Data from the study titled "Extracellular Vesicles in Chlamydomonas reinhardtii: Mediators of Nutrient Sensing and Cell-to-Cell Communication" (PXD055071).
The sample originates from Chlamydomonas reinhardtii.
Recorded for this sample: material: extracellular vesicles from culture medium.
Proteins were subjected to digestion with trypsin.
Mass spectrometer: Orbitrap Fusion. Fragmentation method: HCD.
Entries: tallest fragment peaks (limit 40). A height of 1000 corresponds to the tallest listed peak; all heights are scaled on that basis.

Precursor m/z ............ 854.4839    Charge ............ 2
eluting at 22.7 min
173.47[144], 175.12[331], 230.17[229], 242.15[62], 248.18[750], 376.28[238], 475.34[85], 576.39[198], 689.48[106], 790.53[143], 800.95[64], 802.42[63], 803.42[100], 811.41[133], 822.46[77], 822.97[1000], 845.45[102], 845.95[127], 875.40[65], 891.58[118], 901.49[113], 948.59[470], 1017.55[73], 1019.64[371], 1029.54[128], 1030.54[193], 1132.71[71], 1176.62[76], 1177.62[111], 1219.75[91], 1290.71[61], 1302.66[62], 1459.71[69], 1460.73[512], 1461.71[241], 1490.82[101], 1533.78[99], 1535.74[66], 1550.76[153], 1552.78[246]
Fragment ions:
- y7, 948.59
- y8, 1019.64
- y1, 376.28
- whole tag, 230.17
- y3, 576.39
- y5, 790.53
- y6, 891.58
- y4, 689.48
- y10, 1219.75
- y2, 475.34
- y9, 1132.71
- b3, 242.15
Top candidate: GLASC[+57.0215]SLAGTTLTVK[+229.1629] [very strong, 99%]
Modifications: carbamidomethylation on C5 and a TMT 6/10/11-plex tag on K15; Explained intensity: 29%; Backbone bonds with an ion: 11 of 14; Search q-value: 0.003; Neutral mass: 1706.953 Da